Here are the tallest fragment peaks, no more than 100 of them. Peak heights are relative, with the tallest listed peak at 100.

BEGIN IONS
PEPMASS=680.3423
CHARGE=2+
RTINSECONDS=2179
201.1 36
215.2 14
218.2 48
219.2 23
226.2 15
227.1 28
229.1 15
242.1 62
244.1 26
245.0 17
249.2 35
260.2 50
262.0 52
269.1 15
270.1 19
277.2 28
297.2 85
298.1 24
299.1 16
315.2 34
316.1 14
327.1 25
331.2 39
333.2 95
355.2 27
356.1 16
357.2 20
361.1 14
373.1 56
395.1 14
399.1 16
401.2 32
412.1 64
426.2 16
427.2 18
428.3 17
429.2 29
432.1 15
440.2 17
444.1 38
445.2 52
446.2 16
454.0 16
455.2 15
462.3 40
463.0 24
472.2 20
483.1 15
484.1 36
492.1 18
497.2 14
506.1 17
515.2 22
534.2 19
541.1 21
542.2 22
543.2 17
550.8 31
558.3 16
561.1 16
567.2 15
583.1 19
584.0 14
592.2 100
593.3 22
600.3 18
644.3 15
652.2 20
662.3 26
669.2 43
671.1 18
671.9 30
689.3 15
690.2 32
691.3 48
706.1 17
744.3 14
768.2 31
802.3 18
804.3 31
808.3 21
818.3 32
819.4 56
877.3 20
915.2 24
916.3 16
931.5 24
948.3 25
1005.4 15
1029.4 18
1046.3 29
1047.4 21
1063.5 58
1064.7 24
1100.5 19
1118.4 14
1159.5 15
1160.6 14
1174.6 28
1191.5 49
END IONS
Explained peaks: 592.2 (y_5+), 297.2 (b_3+), 412.1 (b_4+), 242.1 (y_2-H2O+), 1063.5 (y_9+), 819.4 (y_7+), 445.2 (y_4+), 260.2 (y_2+), 1191.5 (y_10+), 691.3 (y_6+), 669.2 (b_6+), 331.2 (y_3+), 768.2 (b_7+), 948.3 (y_8+), 931.5 (y_8-NH3+), 1064.7 (y_9+ M+1), 593.3 (y_5+ M+1), 541.1 (b_5+), 652.2 (b_6-NH3+), 1100.5 (b_10+), 427.2 (y_4-H2O+), 1029.4 (b_9+), 446.2 (y_4+ M+1), 269.1 (a_3+), 395.1 (b_4-NH3+)
Ranking: {"PAQDEQVFNAIK": "90%"}
Precursor error: -9.5 ppm | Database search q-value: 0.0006 | Precursor neutral mass: 1358.670 Da | Residues the ladder does not order: P1-A2, I11-K12

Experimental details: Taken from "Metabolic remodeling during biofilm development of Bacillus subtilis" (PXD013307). Origin (species): Bacillus subtilis subsp. subtilis NCIB 3610 = ATCC 6051 = DSM 10. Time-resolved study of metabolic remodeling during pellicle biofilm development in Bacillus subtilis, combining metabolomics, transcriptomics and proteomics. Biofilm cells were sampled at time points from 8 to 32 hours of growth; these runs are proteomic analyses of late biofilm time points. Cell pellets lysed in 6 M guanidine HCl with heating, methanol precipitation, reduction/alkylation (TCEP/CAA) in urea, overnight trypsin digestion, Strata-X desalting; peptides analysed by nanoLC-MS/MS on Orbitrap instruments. Experimental condition: strain: NCIB 3610; material: pellicle biofilm cells; time: 28 h. Protease for the digest: trypsin. Fragmented using HCD. MS2 resolution: low (0.5 m/z tolerance).